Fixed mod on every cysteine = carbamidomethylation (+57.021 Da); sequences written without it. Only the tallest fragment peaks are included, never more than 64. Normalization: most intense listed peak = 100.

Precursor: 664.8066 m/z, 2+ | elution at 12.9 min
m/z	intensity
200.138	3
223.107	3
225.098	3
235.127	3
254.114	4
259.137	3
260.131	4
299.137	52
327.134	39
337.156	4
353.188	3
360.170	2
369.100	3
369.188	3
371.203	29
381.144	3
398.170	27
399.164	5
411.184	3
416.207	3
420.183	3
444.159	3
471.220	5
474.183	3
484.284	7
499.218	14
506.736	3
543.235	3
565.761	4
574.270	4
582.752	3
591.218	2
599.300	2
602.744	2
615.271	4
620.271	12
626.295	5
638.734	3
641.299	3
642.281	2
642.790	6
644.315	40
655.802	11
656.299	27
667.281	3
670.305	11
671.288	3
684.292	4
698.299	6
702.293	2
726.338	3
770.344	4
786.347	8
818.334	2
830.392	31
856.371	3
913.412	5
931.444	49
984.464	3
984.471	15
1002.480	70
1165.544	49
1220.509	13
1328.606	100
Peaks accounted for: 371.203 = y3+ +HSK | 484.284 = y4+ +I | 644.315 = y5+ +C | 830.392 = y6+ +W | 931.444 = y7+ +T | 1002.480 = y8+ +A | 1165.544 = y9+ +Y | 327.134 = b2+ +YY | 398.170 = b3+ +A | 499.218 = b4+ +T | 984.471 = y8-H2O+ | 574.270 = y9-H2O++ | 667.281 = b5-H2O+ | 582.752 = b9-H2O++ | 299.137 = a2+ | 471.220 = a4+ | 655.802 = parent-H2O++ | 656.299 = parent-NH3++ | 1328.606 = parent+ | 225.098 = internal HS
Peptide call: YYATWCIHSK 0.99
Formula: C62H85N15O16S
Share of listed intensity explained: 77%
Bond coverage: 7 of 9
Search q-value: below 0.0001
From protein: Protein disulfide-isomerase EUG1 (EUG1, P32474)
Stretches of unproven order: H8-K10

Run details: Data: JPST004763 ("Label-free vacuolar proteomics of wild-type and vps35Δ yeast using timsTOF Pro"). The sample analysed here came from Saccharomyces cerevisiae. Conditions of this sample: strain: BY4741; material: isolated vacuoles; genotype: vps35 deletion; time: stationary phase. The sample was digested using trypsin. The instrument used was timsTOF Pro.